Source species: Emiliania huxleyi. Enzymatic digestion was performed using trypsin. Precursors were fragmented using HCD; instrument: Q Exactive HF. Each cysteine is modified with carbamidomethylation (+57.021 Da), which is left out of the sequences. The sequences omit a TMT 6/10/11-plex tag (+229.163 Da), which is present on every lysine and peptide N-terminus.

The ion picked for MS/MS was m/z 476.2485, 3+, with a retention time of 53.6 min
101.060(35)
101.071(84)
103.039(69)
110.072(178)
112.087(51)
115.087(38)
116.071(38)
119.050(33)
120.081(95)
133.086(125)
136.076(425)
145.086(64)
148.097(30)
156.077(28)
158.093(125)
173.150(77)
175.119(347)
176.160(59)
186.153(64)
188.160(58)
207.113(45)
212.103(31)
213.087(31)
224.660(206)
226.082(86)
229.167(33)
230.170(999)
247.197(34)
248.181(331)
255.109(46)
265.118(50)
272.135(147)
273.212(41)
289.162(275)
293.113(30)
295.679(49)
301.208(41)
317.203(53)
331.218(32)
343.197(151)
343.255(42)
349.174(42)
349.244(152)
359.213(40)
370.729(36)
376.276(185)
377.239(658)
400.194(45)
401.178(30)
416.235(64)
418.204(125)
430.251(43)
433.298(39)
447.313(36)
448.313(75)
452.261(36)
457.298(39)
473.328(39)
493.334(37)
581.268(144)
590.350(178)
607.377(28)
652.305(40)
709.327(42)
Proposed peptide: FVNQGAYENR [high, 99%]
PTMs: only the fixed ones
Chemical formula: C60[13C]4H96N17[15N]O19
Calculated monoisotopic mass: 1425.7204 Da
Intensity explained: 60%
Bond coverage: 8 of 9
From protein: Vacuolar proton pump subunit B (ATPVB, R1ESF0)
Residues: 438-447
Order taken from the database: V2-N3
Matched peaks: imm Q = 101.07; imm R-NH3 = 112.09; imm F = 120.08; imm Y = 136.08; y2^2+ = 145.09; y1-NH3 = 158.09; y1 = 175.12; cleaved tag = 230.17; int. YE-CO = 265.12; y2-NH3 = 272.14; y2 = 289.16; int. YE = 293.11; a1 = 349.24; b1 = 377.24; y3-H2O = 400.19; y3-NH3 = 401.18; y3 = 418.20; a2 = 448.31; y4 = 581.27; b3 = 590.35; y5 = 652.31; y6 = 709.33